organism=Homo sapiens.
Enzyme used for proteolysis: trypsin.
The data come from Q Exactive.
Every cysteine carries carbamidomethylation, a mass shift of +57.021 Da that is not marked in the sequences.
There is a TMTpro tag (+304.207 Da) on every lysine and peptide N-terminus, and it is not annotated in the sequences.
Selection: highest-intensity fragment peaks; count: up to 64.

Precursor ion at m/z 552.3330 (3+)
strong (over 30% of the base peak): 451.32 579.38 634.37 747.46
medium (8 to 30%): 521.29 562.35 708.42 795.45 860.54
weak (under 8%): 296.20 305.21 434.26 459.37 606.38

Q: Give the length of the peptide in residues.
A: The peptide has 9 residues.

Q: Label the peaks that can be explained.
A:
747.46  b4+
634.37  b3+
451.32  y1+
579.38  y2+
860.54  b5+
795.45  y4+
562.35  y2-NH3+
708.42  y3+
521.29  b2+
606.38  a3+
305.21  cleaved tag
434.26  b1+

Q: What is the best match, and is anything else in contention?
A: ESLLLSEQK, probability 0.99

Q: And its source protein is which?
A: CD320 antigen (CD320, Q9NPF0), residues 270 to 278.